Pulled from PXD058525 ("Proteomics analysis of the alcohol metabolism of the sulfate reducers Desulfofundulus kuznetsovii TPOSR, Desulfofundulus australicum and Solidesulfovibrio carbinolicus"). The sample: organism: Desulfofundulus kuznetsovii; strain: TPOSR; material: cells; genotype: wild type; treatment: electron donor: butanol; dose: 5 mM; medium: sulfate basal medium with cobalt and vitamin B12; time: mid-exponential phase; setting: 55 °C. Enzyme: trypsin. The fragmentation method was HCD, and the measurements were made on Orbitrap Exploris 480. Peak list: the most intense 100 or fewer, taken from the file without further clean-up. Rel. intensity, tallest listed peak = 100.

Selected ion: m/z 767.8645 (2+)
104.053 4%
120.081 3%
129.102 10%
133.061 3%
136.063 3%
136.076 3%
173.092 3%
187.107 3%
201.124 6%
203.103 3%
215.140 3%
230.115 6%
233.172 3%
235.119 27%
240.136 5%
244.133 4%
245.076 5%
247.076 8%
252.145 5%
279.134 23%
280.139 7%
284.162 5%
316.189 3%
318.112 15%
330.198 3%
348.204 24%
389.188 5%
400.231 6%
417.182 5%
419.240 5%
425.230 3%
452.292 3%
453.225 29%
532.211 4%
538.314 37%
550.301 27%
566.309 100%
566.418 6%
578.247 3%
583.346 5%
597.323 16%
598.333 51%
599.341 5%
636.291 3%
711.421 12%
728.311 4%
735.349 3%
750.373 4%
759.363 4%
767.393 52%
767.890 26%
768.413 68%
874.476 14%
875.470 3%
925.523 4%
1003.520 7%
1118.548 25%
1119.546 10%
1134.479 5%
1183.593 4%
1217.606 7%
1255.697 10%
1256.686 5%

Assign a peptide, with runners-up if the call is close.
- MDAVDEYIPTPQR - confident, 99%

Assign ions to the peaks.
598.333 y5; 1118.548 y9; 318.112 b3; 874.476 y7; 711.421 y6; 1119.546 y9 isotope; 247.076 b2; 1217.606 y10; 1003.520 y8; 400.231 y3; 389.188 a4; 599.341 y5 isotope; 417.182 b4; 759.363 parent-NH3 2+; 532.211 b5; 104.053 immonium M; 136.076 immonium Y

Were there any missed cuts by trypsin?
Missed sites: 0.